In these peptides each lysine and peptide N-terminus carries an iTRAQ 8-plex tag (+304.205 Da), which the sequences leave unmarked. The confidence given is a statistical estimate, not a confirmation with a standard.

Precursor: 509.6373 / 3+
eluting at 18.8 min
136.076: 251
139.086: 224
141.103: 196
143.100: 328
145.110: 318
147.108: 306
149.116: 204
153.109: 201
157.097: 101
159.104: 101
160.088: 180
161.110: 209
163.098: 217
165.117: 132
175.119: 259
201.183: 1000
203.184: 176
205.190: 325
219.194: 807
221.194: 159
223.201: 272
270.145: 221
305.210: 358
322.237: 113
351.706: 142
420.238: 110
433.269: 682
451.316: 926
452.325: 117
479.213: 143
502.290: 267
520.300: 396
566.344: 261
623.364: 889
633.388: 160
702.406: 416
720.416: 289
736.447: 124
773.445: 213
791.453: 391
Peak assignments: 451.316 = y1 +K; 566.344 = y2 +D; 623.364 = y3 +G; 736.447 = y4 +L; 433.269 = b1 +Q; 520.300 = b2 +S; 633.388 = b3 +L; 720.416 = b4 +S; 791.453 = b5 +A; 502.290 = b2-H2O; 702.406 = b4-H2O; 773.445 = b5-H2O; 305.210 = tag ion
Top candidate: QSLSALGDK
Estimated probability: 99%
Mods: only the fixed ones
Chemical formula: C52[13C]14H115N17[15N]2O21
Error: -1.6 ppm
Explained intensity: 44%
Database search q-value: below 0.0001
Protein match: Alanine--tRNA ligase (AARS, A0A3Q1FTP4)
Location: 772-780
Taxon: Acanthochromis polyacanthus
Neutral mass: 1525.890 Da

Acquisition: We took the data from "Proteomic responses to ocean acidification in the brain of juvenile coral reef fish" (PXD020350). The sample was sourced from Acanthochromis polyacanthus. Recorded for this sample: material: whole brain; time: juvenile, 5 weeks old; extract: protein, tryptic peptides, SCX fractionated; mixed channels: control and elevated CO2 (short-term, long-term, inter-generational) for sensitive and tolerant parental phenotypes. Protease: trypsin. Data were collected on Q Exactive HF.